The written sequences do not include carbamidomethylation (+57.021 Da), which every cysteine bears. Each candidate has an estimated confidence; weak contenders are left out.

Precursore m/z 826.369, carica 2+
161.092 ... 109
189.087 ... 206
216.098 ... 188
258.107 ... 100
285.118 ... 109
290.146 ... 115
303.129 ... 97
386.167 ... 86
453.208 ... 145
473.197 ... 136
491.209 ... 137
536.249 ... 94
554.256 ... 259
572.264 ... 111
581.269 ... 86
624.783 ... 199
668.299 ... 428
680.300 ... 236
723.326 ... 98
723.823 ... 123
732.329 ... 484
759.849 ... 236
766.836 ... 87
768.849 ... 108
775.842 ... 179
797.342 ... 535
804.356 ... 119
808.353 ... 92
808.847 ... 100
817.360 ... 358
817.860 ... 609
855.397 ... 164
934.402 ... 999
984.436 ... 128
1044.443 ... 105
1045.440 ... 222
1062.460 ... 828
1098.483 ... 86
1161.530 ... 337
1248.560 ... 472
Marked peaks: {"y7": 934.40, "y8": 1062.46, "p-NH3(2+)": 817.86, "y6": 797.34, "y12(2+)": 732.33, "y10": 1248.56, "y5": 668.30, "p-H2O(2+)": 817.36, "y9": 1161.53, "y4": 554.26, "b13(2+)": 759.85, "y11-NH3(2+)": 680.30, "y8-NH3": 1045.44, "b2": 189.09, "y10(2+)": 624.78, "int(SQ)": 216.10, "y13(2+)": 775.84, "b8": 855.40, "y3": 453.21, "b5": 491.21, "b5-H2O": 473.20, "b9": 984.44, "y12-NH3(2+)": 723.82, "y2": 290.15, "b6-H2O": 572.26, "int(SSQ-H2O)": 285.12, "a2": 161.09, "y8-H2O": 1044.44, "b3-H2O": 258.11, "y12-H2O(2+)": 723.33, "int(SSQ)": 303.13, "y4-H2O": 536.25, "y13-H2O(2+)": 766.84, "b4-H2O": 386.17, "b10": 1098.48, "y9(2+)": 581.27}
Match: TSSQSVQHENTYRD, 0.99
Molecular formula: C66H102N22O28
Explained intensity: 96%
Bonds covered: 12 of 13
Protein: SREBP regulating gene protein (SPRING1, Q9H741)
Position in protein: 175-188
Order not fixed by the main ion series: S3-Q4

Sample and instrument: Organism of origin: Homo sapiens. Fragmentation used: HCD.